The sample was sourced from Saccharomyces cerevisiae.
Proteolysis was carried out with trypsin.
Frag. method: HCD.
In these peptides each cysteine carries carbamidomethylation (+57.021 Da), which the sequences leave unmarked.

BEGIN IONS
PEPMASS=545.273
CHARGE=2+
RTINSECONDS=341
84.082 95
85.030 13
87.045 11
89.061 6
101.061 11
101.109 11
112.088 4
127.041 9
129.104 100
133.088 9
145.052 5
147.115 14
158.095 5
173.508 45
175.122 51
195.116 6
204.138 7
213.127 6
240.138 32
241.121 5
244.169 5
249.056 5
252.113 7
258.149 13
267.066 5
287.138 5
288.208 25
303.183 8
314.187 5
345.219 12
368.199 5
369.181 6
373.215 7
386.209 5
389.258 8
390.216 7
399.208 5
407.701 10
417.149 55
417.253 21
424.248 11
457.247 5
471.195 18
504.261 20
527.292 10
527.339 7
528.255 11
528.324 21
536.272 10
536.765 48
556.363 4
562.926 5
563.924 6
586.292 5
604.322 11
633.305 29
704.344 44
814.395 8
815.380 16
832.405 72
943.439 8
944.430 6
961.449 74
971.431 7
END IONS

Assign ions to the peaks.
{"y1": 175.12, "y2": 303.18, "y3": 390.22, "y4": 504.26, "y5": 633.31, "y6": 704.34, "y7": 832.41, "y8": 961.45, "b2": 258.15, "b3": 386.21, "b4": 457.25, "b5": 586.29, "y1-NH3": 158.10, "y7-H2O": 814.40, "y7-NH3": 815.38, "y7-H2O^2": 407.70, "y8-H2O": 943.44, "y8-NH3": 944.43, "b2-H2O": 240.14, "b2-NH3": 241.12, "b3-H2O": 368.20, "b3-NH3": 369.18, "a1": 101.11, "p-H2O^2": 536.27, "p-NH3^2": 536.77, "K-NH3 immonium": 84.08, "R-NH3 immonium": 112.09}

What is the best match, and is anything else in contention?
* KEQAENSQR, 0.99

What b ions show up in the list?
b2, b3, b4 and b5.

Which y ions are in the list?
y1, y2, y3, y4, y5, y6, y7 and y8.

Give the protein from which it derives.
Alpha-ketoglutarate-dependent sulfonate dioxygenase (JLP1, Q12358), residues 275 to 283.

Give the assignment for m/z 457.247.
Ion b4 is the peak at m/z 457.247: the first 4 residues (KEQA), charge 1+.